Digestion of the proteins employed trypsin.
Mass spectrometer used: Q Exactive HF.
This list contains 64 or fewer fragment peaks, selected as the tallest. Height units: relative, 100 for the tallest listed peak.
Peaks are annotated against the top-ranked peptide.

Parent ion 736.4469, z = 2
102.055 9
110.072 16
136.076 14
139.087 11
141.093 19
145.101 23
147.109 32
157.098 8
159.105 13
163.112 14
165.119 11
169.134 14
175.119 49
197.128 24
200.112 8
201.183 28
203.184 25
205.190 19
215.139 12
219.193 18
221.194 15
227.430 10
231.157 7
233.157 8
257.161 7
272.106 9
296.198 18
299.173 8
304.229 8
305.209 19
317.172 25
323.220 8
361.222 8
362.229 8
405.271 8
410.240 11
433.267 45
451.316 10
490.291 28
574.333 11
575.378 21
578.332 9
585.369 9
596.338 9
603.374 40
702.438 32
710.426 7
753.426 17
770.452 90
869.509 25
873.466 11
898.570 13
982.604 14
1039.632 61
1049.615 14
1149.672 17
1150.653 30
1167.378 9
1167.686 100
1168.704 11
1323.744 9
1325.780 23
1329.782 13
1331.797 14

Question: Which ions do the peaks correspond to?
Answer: 175.119: y1 +R; 361.222: y3 +SV; 574.333: y5 +VN; 770.452: y7 +PV; 869.509: y8 +V; 982.604: y9 +L; 1039.632: y10 +G; 433.267: b1 +[iTRAQ8plex]-Q; 490.291: b2 +G; 603.374: b3 +L; 702.438: b4 +V; 898.570: b6 +PV; 257.161: y2-NH3; 753.426: y7-NH3; 585.369: b3-H2O; 405.271: a1; 575.378: a3; 296.198: int(VPV); 410.240: int(PVVN); 596.338: int(PVVNSV)

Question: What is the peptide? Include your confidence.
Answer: [iTRAQ8plex]-QGLVPVVNSVR
Probability correct: 99%

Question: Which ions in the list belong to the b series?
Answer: b1, b2, b3, b4 and b6.

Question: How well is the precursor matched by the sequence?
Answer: By calculation the m/z is 736.4485, which means an error of -2.2 ppm.

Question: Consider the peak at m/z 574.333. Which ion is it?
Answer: Peak m/z 574.333 -> y5: the last 5 residues (VNSVR), charge 1+.

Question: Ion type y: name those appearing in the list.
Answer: y1, y3, y5, y7, y8, y9 and y10.